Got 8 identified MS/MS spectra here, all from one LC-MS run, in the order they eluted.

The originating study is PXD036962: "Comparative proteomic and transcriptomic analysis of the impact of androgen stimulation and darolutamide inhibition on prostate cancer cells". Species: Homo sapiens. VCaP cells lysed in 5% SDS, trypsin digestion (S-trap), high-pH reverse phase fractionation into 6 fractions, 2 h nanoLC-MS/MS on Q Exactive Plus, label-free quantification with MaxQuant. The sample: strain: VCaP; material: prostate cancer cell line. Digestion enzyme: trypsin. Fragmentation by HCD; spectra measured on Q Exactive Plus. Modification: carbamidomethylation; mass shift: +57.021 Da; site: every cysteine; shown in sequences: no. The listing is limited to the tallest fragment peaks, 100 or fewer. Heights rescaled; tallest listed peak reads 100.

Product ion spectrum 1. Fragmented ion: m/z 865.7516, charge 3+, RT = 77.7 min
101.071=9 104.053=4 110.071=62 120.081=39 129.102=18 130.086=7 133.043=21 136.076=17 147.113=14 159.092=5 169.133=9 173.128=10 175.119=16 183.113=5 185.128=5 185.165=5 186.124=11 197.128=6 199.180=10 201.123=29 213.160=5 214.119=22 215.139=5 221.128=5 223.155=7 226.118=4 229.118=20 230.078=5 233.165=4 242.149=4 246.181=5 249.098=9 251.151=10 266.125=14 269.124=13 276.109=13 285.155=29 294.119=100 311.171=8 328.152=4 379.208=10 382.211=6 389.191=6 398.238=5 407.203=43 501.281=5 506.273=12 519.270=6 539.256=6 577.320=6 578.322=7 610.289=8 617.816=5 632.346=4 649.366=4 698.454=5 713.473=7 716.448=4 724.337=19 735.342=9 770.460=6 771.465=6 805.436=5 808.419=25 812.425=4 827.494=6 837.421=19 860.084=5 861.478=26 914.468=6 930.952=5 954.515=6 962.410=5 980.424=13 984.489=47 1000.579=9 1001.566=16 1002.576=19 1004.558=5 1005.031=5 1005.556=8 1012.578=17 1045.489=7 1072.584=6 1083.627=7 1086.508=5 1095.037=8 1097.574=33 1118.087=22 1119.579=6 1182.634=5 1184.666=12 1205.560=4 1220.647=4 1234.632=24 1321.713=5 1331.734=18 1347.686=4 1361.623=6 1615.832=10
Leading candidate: [Formyl]-QHIVNDMNPGNLHLFINAYNSR
Chance of being right: 90%
Stretches of unproven order: Q1-H2, N5-D6, M7-N8, P9-L12, Y19-S21
Annotated peaks:
| m/z | ion |
|---|---|
| 101.07 | Q immonium |
| 104.05 | M immonium |
| 110.07 | H immonium |
| 120.08 | F immonium |
| 136.08 | Y immonium |
| 175.12 | y(1) |
| 185.17 | int IV-CO |
| 186.12 | int VN-CO |
| 213.16 | int IV |
| 214.12 | int VN |
| 223.16 | int HI-CO |
| 230.08 | int ND |
| 251.15 | int HI |
| 266.13 | a(2) |
| 269.12 | int NPG |
| 276.11 | b(2)-H2O |
| 285.16 | int GNL |
| 294.12 | b(2) |
| 379.21 | a(3) |
| 382.21 | int PGNL |
| 389.19 | b(3)-H2O |
| 407.20 | b(3) |
| 506.27 | b(4) |
| 519.27 | int PGNLH |
| 539.26 | y(4) |
| 610.29 | y(5) |
| 617.82 | y(10)(2+) |
| 632.35 | int PGNLHL |
| 724.34 | y(6) |
| 735.34 | b(6) |
| 808.42 | y(14)(2+) |
| 837.42 | y(7) |
| 860.08 | precursor-NH3(3+) |
| 930.95 | y(16)(2+) |
| 962.41 | b(8)-H2O |
| 980.42 | b(8) |
| 984.49 | y(8) |
| 1045.49 | y(18)(2+) |
| 1086.51 | y(19)-NH3(2+) |
| 1095.04 | y(19)(2+) |
| 1097.57 | y(9) |
| 1234.63 | y(10) |
| 1361.62 | b(12) |
| 1615.83 | y(14) |

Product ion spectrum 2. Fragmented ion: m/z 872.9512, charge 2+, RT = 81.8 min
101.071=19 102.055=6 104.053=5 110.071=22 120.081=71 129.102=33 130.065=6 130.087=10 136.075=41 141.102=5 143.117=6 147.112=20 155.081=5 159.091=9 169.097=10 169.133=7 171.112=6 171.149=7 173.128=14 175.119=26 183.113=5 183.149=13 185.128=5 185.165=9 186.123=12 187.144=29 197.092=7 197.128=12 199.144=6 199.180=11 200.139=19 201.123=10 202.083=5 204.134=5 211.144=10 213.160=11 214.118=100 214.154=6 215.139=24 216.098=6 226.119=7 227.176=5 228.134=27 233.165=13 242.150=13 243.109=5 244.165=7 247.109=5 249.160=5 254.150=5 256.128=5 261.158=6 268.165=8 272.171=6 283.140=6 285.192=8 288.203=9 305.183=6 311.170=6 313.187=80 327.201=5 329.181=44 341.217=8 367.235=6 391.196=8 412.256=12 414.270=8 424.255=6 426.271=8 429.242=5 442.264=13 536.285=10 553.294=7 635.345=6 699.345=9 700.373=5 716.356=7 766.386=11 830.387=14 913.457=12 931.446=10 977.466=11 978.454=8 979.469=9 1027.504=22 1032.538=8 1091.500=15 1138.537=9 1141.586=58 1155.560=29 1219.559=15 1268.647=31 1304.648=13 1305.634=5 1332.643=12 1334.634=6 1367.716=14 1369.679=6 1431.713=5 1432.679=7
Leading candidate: VNVVLQNFMYTM[Oxidation]LR picked at isotope +1
Chance of being right: 98%
Stretches of unproven order: V1-N2, T11-M12
Annotated peaks:
| m/z | ion |
|---|---|
| 101.07 | Q immonium |
| 104.05 | M immonium |
| 120.08 | F immonium |
| 136.08 | Y immonium |
| 175.12 | y(1) |
| 186.12 | a(2) |
| 197.09 | b(2)-NH3 |
| 214.12 | b(2) |
| 285.19 | a(3) |
| 288.20 | y(2) |
| 313.19 | b(3) |
| 341.22 | int VLQ |
| 412.26 | b(4) |
| 426.27 | int NVVL |
| 536.29 | y(4) |
| 699.35 | y(5) |
| 716.36 | y(11)(2+) |
| 766.39 | y(6)-CH4SO |
| 830.39 | y(6) |
| 913.46 | y(7)-CH4SO |
| 977.47 | y(7) |
| 1027.50 | y(8)-CH4SO |
| 1091.50 | y(8) |
| 1155.56 | y(9)-CH4SO |
| 1219.56 | y(9) |
| 1268.65 | y(10)-CH4SO |
| 1332.64 | y(10) |
| 1367.72 | y(11)-CH4SO |
| 1431.71 | y(11) |

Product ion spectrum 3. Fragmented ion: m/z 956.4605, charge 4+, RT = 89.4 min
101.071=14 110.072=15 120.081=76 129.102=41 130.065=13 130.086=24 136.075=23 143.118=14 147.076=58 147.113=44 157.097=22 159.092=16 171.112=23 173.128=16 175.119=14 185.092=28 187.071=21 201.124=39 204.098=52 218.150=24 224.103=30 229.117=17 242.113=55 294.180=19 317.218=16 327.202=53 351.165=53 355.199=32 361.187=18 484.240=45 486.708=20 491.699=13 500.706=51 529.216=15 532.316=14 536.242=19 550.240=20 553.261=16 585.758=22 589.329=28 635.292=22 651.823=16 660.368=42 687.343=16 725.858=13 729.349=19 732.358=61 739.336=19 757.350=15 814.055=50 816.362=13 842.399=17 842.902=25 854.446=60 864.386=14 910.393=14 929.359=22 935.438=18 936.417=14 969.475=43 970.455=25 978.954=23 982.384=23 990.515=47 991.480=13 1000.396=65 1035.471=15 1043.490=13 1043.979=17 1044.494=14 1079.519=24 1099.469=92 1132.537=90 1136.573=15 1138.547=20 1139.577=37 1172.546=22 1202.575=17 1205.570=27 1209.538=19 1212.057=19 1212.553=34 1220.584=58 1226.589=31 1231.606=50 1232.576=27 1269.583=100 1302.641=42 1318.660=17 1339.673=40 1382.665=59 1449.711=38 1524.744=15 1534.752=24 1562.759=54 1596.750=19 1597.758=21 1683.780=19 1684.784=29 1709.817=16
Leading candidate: VEM[Oxidation]EDAHTAVIGLPSGLESWSFFAVYDGHAGSQVAK picked at isotope +1
Chance of being right: 99%
Stretches of unproven order: V1-E2, M3-T8, P14-L17, S21-F22, G28-H29, S32-Q33
Annotated peaks:
| m/z | ion |
|---|---|
| 101.07 | Q immonium |
| 110.07 | H immonium |
| 120.08 | F immonium |
| 129.10 | y(1)-H2O |
| 130.09 | y(1)-NH3 |
| 136.08 | Y immonium |
| 143.12 | int AV-CO |
| 147.11 | y(1) |
| 157.10 | int PS-CO |
| 159.09 | W immonium |
| 171.11 | int AV |
| 185.09 | int PS |
| 187.07 | int DA |
| 201.12 | a(2) |
| 218.15 | y(2) |
| 224.10 | int PSG-H2O |
| 229.12 | b(2) |
| 242.11 | int PSG |
| 317.22 | y(3) |
| 355.20 | int GLPS |
| 484.24 | int PSGLE |
| 491.70 | b(9)-H2O(2+) |
| 500.71 | b(9)(2+) |
| 532.32 | y(5) |
| 550.24 | b(10)(2+) |
| 589.33 | y(6) |
| 635.29 | b(12)(2+) |
| 651.82 | y(13)(2+) |
| 660.37 | y(7) |
| 814.06 | y(23)(3+) |
| 842.40 | y(16)(2+) |
| 842.90 | y(16)(2+) isotope |
| 854.45 | y(9) |
| 929.36 | b(8) |
| 935.44 | y(17)(2+) |
| 969.48 | y(10) |
| 970.46 | y(18)-NH3(2+) |
| 978.95 | y(18)(2+) |
| 982.38 | b(9)-H2O |
| 1000.40 | b(9) |
| 1035.47 | b(10)-CH4SO |
| 1043.49 | y(19)(2+) |
| 1099.47 | b(10) |
| 1132.54 | y(11) |
| 1205.57 | b(12)-CH4SO |
| 1212.06 | y(23)-NH3(2+) |
| 1212.55 | b(11) |
| 1220.58 | y(23)(2+) |
| 1231.61 | y(12) |
| 1269.58 | b(12) |
| 1302.64 | y(13) |
| 1318.66 | b(13)-CH4SO |
| 1382.67 | b(13) |
| 1449.71 | y(14) |

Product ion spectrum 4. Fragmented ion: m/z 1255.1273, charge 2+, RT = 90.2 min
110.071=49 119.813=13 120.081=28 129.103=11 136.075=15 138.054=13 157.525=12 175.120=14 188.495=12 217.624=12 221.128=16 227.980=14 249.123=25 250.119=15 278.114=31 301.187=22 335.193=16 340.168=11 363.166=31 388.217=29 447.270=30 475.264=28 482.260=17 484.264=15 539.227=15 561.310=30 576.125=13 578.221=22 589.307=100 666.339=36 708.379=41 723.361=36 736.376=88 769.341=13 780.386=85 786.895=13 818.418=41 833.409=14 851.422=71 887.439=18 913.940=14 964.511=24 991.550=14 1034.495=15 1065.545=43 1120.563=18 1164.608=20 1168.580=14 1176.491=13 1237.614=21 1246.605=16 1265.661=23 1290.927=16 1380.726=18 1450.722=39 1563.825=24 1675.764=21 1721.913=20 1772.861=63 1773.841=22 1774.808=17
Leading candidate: TFNYNFSALANTVTLAGGPSFTSK picked at isotope +1
Chance of being right: 98%
Stretches of unproven order: T1-F2, Y4-F6, S7-A8, L9-N11, P19-S20, T22-K24
Annotated peaks:
| m/z | ion |
|---|---|
| 120.08 | F immonium |
| 129.10 | y(1)-H2O |
| 136.08 | Y immonium |
| 221.13 | a(2) |
| 249.12 | b(2) |
| 335.19 | y(3) |
| 363.17 | b(3) |
| 482.26 | y(4) |
| 539.23 | int FNYN |
| 666.34 | y(6) |
| 723.36 | y(7) |
| 769.34 | b(6)-H2O |
| 780.39 | y(8) |
| 833.41 | y(9)-H2O |
| 851.42 | y(9) |
| 964.51 | y(10) |
| 1065.55 | y(11) |
| 1164.61 | y(12) |
| 1265.66 | y(13) |
| 1563.83 | y(16) |
| 1721.91 | y(18) |

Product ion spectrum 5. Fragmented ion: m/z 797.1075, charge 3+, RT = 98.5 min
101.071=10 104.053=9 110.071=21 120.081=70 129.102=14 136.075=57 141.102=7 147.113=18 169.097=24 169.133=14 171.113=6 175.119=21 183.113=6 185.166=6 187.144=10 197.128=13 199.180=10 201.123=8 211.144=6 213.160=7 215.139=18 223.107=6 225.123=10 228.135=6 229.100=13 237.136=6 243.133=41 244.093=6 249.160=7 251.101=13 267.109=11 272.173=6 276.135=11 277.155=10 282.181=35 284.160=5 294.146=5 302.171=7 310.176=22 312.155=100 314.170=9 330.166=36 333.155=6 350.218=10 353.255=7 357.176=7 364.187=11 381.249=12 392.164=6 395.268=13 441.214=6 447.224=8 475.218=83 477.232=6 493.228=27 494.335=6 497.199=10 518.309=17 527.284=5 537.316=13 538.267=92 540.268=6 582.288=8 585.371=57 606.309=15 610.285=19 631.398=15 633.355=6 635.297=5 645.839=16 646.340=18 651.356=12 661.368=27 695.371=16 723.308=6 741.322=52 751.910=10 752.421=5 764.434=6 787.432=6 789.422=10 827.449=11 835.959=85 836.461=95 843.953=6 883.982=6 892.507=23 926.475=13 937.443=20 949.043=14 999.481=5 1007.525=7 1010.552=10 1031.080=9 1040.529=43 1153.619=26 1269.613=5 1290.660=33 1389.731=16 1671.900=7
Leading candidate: [Formyl]-TLSYLLPAIVHINHQPFLER
Chance of being right: 90%
Stretches of unproven order: T1-L2, P16-E19
Annotated peaks:
| m/z | ion |
|---|---|
| 101.07 | Q immonium |
| 110.07 | H immonium |
| 120.08 | F immonium |
| 136.08 | Y immonium |
| 141.10 | int PA-CO |
| 169.10 | int PA |
| 175.12 | y(1) |
| 183.11 | int LS-H2O |
| 185.17 | int IV-CO |
| 201.12 | int LS |
| 211.14 | int LP |
| 213.16 | int IV |
| 215.14 | a(2) |
| 223.11 | int SY-CO |
| 225.12 | b(2)-H2O |
| 228.14 | int IN |
| 237.14 | int VH |
| 243.13 | b(2) |
| 249.16 | int YL-CO |
| 251.10 | int SY |
| 277.16 | int YL |
| 282.18 | int LPA |
| 302.17 | a(3) |
| 312.16 | b(3)-H2O |
| 330.17 | b(3) |
| 350.22 | int IVH |
| 364.19 | int LSY |
| 381.25 | int PAIV |
| 395.27 | int LLPA |
| 475.22 | b(4)-H2O |
| 493.23 | b(4) |
| 518.31 | int PAIVH |
| 606.31 | b(5) |
| 645.84 | y(10)(2+) |
| 646.34 | y(10)(2+) isotope |
| 661.37 | y(5) |
| 695.37 | y(11)(2+) |
| 751.91 | y(12)(2+) |
| 787.43 | y(13)(2+) |
| 789.42 | y(6) |
| 827.45 | y(14)-NH3(2+) |
| 835.96 | y(14)(2+) |
| 836.46 | y(14)(2+) isotope |
| 883.98 | y(15)-NH3(2+) |
| 892.51 | y(15)(2+) |
| 926.48 | y(7) |
| 949.04 | y(16)(2+) |
| 1040.53 | y(8) |
| 1153.62 | y(9) |
| 1290.66 | y(10) |
| 1389.73 | y(11) |

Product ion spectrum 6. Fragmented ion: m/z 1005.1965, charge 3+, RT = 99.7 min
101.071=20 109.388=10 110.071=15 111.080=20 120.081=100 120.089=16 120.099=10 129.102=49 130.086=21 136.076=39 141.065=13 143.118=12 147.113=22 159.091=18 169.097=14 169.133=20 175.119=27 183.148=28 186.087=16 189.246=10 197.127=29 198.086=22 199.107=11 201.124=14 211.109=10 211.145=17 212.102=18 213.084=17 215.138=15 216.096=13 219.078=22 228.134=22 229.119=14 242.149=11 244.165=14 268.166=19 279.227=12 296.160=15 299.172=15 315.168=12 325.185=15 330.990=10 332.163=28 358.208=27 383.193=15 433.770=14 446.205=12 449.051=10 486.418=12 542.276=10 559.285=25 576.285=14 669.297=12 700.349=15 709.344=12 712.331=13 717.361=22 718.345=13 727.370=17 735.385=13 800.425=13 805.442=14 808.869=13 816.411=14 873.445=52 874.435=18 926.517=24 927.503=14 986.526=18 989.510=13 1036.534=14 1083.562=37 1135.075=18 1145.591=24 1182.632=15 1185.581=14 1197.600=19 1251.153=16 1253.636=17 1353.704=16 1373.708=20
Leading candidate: M[Oxidation]ALNLWPVPHGLEDLLNPIGVTGSNPNK picked at isotope +1
Chance of being right: 90%
Stretches of unproven order: M1-A2, W6-V8, P9-L16, T22-N25, P26-N27
Annotated peaks:
| m/z | ion |
|---|---|
| 110.07 | H immonium |
| 129.10 | y(1)-H2O |
| 130.09 | y(1)-NH3 |
| 147.11 | y(1) |
| 159.09 | W immonium |
| 219.08 | b(2) |
| 268.17 | b(3)-CH4SO |
| 299.17 | int ALN |
| 315.17 | int GVTG |
| 325.19 | int LNP |
| 332.16 | b(3) |
| 358.21 | y(3) |
| 446.21 | b(4) |
| 559.29 | b(5) |
| 717.36 | y(7) |
| 727.37 | b(6)-H2O |
| 816.41 | y(8) |
| 873.45 | y(9) |
| 986.53 | y(10) |
| 1036.53 | y(20)(2+) |
| 1083.56 | y(11) |
| 1197.60 | y(12) |

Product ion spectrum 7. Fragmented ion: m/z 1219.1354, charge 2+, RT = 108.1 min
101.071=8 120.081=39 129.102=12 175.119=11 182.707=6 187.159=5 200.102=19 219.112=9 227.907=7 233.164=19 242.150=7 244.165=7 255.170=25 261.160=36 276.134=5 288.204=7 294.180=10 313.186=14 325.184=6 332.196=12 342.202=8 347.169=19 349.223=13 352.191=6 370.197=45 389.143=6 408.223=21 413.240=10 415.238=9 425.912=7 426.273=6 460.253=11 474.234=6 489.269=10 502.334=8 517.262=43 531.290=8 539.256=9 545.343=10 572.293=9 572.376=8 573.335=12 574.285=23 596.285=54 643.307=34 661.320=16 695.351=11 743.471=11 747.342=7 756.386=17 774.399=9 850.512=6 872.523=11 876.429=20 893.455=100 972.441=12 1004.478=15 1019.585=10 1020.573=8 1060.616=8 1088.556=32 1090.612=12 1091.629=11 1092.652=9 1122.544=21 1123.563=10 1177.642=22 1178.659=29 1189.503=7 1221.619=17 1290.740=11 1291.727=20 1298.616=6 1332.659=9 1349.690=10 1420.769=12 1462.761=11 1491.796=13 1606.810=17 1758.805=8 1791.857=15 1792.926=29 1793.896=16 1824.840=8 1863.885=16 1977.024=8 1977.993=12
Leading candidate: [Formyl]-LLDFGSLSNLQVTQPTVGMNFK
Chance of being right: 90%
Stretches of unproven order: L1-L2, S8-N9, T13-Q14, P15-T16, F21-K22
Annotated peaks:
| m/z | ion |
|---|---|
| 101.07 | Q immonium |
| 120.08 | F immonium |
| 129.10 | y(1)-H2O |
| 242.15 | int LQ |
| 255.17 | b(2) |
| 294.18 | y(2) |
| 342.20 | a(3) |
| 352.19 | b(3)-H2O |
| 370.20 | b(3) |
| 408.22 | y(3) |
| 489.27 | a(4) |
| 517.26 | b(4) |
| 539.26 | y(4) |
| 574.29 | b(5) |
| 596.29 | y(5) |
| 643.31 | b(6)-H2O |
| 661.32 | b(6) |
| 695.35 | y(6) |
| 756.39 | b(7)-H2O |
| 774.40 | b(7) |
| 876.43 | y(8)-NH3 |
| 893.46 | y(8) |
| 1004.48 | y(9)-NH3 |
| 1088.56 | b(10) |
| 1122.54 | y(10) |
| 1221.62 | y(11) |
| 1332.66 | y(12)-NH3 |
| 1349.69 | y(12) |
| 1462.76 | y(13) |

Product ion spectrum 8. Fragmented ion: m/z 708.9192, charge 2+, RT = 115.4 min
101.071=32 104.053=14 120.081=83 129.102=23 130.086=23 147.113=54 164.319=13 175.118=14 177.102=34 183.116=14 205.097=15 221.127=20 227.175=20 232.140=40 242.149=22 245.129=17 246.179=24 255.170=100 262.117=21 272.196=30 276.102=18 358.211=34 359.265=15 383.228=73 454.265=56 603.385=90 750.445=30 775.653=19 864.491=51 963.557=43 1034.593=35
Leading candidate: [Formyl]-ILQAVNFPFLVK
Chance of being right: 90%
Stretches of unproven order: I1-L2, P8-F9
Annotated peaks:
| m/z | ion |
|---|---|
| 101.07 | Q immonium |
| 120.08 | F immonium |
| 129.10 | y(1)-H2O |
| 130.09 | y(1)-NH3 |
| 147.11 | y(1) |
| 227.18 | a(2) |
| 242.15 | int LQ |
| 245.13 | int FP |
| 246.18 | y(2) |
| 255.17 | b(2) |
| 262.12 | int NF |
| 358.21 | int PFL |
| 359.27 | y(3) |
| 383.23 | b(3) |
| 454.27 | b(4) |
| 603.39 | y(5) |
| 750.45 | y(6) |
| 864.49 | y(7) |
| 963.56 | y(8) |
| 1034.59 | y(9) |